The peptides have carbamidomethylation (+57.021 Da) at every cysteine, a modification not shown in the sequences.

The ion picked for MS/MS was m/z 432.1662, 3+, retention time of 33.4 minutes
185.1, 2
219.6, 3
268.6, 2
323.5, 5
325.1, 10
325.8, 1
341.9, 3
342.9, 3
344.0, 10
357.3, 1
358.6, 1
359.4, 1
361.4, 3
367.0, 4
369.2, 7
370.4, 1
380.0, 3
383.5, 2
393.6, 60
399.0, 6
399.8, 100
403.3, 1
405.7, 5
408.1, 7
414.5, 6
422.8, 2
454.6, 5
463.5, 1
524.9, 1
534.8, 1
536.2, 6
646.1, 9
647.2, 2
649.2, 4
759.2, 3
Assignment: HDT(+79.97)PDLS(+79.97)PPR - 90%
Elemental formula: C48H77N15O23P2
Mass error: -1.9 ppm
Explained intensity: 59%
Cleavages seen: 3 of 9
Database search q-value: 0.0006
Source protein: BUD13 homolog (Bud13, Q8R149)
Organism: Mus musculus
Observed mass: 1293.477 Da
Order not fixed by the main ion series: H1-D5, P8-R10
Marked peaks:
ion	m/z
parent-H3PO4(3+)	399.8
y5(2+)	325.1
b5	646.1
y3	369.2
b7-H3PO4(2+)	414.5
y4	536.2
b5(2+)	323.5
b7-H2O(2+)	454.6
y5	649.2
b6(2+)	380.0
b6	759.2
y4-H3PO4(2+)	219.6
y4(2+)	268.6
b5 iso1	647.2
y3 iso1	370.4

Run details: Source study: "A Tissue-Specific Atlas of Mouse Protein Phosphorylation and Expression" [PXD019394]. organism=Mus musculus. Conditions of this sample: run type: fraction series; material: testis; extract: phosphopeptides, SCX-IMAC enrichment; fraction: 5. Digestion: trypsin. Instrument used: LTQ Orbitrap. Fragmentation used: CID. Fragments were measured at unit resolution, so match them within 0.5 m/z.